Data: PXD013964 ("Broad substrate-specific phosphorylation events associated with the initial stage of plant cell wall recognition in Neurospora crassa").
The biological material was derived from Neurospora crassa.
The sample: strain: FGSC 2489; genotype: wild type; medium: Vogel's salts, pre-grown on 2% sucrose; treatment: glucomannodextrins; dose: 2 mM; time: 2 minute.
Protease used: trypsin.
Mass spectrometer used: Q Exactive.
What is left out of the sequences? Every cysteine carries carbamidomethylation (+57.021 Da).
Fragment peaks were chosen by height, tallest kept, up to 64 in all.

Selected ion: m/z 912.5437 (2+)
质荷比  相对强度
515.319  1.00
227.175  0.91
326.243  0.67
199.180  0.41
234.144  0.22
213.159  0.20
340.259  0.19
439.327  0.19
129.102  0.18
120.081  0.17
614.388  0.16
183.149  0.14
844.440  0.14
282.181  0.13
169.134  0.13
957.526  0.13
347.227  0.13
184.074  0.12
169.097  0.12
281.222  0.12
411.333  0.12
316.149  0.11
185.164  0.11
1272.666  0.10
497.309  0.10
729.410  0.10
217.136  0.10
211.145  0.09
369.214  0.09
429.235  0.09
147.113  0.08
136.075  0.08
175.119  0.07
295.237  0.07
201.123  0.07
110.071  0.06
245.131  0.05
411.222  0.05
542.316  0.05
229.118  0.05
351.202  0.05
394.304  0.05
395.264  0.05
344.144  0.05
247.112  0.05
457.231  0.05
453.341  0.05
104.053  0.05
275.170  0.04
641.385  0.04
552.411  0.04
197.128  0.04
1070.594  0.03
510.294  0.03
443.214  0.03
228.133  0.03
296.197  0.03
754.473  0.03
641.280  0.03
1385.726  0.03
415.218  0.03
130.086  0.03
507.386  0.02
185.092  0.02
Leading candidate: LLVLLSDLLDDVPALSK
Match confidence: 99%
PTMs: none; Elemental formula: C84H146N18O26; Mass error: +4.0 ppm; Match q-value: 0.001; From protein: V-type proton ATPase subunit H (vma-13, Q7SGA4); Protein positions: 89-105; Organism: Neurospora crassa; Observed mass: 1823.073 Da; Stretches of unproven order: S6-D7, P13-A14
Assigned peaks:
129.102	y1-H2O+
130.086	y1-NH3+
147.113	y1+
169.097	int. PA
169.134	int. VP-CO
185.164	int. LV-CO
197.128	int. VP
199.180	a2+
201.123	int. LS
213.159	int. LV
227.175	b2+
229.118	int. DL
234.144	y2+
282.181	int. PAL
316.149	int. LSD
326.243	b3+
344.144	int. LDD
347.227	y3+
369.214	int. PALS
411.333	a4+
429.235	int. LLSD
439.327	b4+
443.214	int. LDDV
457.231	int. DLLD
497.309	y5-H2O+
515.319	y5+
552.411	b5+
614.388	y6+
729.410	y7+
754.473	b7+
844.440	y8+
957.526	y9+
1070.594	y10+
1272.666	y12+